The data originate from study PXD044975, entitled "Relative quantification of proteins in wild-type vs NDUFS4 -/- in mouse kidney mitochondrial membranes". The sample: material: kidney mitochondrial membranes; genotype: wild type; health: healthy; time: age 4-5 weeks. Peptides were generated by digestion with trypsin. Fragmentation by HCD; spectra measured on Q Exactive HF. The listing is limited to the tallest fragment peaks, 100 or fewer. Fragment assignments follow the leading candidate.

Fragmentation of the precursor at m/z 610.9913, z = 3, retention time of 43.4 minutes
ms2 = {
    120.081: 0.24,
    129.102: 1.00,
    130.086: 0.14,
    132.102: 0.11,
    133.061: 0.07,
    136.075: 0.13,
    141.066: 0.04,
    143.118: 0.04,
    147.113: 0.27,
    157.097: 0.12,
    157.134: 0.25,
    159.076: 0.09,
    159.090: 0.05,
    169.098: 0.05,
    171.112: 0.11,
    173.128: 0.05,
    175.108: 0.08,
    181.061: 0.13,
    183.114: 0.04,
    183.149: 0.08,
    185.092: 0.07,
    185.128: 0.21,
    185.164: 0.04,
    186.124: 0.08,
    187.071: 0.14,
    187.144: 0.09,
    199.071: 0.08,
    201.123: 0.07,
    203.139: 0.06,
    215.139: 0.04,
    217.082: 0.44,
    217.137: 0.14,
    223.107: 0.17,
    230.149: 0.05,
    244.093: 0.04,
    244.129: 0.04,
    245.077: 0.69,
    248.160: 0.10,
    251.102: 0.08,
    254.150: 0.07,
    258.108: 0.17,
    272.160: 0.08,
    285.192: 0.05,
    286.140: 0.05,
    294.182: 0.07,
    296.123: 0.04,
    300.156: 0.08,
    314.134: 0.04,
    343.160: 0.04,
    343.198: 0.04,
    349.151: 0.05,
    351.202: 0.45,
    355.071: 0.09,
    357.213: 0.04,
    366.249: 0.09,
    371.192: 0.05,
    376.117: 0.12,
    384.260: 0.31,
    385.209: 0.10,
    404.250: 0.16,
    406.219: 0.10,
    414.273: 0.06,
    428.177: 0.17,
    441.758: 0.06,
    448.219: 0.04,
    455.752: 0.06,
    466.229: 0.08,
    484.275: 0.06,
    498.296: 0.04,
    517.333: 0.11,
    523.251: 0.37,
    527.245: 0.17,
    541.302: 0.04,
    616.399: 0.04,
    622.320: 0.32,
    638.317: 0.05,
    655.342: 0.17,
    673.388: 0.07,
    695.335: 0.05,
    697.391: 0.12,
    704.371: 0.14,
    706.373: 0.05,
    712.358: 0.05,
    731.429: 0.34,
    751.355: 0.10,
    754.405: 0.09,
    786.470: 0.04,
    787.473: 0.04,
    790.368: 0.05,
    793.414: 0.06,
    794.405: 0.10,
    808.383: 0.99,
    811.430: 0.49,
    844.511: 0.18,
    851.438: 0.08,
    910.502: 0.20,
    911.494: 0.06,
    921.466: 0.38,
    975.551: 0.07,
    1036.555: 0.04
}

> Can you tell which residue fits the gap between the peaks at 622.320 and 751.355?
Here the gap is 129.035, a match for glutamate (E) with its residue mass of 129.043.

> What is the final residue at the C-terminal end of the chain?
Lysine, i.e. K.

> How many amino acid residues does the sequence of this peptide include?
The peptide has 18 residues.

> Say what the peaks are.
y1 +K = 147.113, y2 +F = 294.182, y3 +G = 351.202, y4 +D = 466.229, y5 +G = 523.251, y6 +V = 622.320, y7 +E = 751.355, y8 +G = 808.383, y9 +L = 921.466, b2 +GV = 157.097, b3 +K = 285.192, b4 +V = 384.260, b7 +PSE = 697.391, b8 +N = 811.430, b8^2+ = 406.219, b9 +V = 910.502, b9^2+ = 455.752, y1-NH3 = 130.086, y4-H2O = 448.219, y8-H2O = 790.368, b4-H2O = 366.249, b8-H2O = 793.414, b8-NH3 = 794.405, a2 = 129.102, int(LG-CO) = 143.118, int(GE-CO) = 159.076, int(LG) = 171.112, int(PS) = 185.092, int(GE) = 187.071, int(SE-H2O) = 199.071, int(SE) = 217.082, int(EN) = 244.093, int(GEV) = 286.140, int(PSE-H2O) = 296.123, int(LGE) = 300.156, int(PSE) = 314.134, int(ENV) = 343.160, int(PSEN) = 428.177, int(PSENV) = 527.245, immonium F = 120.081

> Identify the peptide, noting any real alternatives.
GVKVPSENVLGEVGDGFK, probability 0.99

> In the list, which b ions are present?
b2, b3, b4, b7, b8 and b9.

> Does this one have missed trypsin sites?
After K3; 1 in total.

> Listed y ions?
y1, y2, y3, y4, y5, y6, y7, y8 and y9.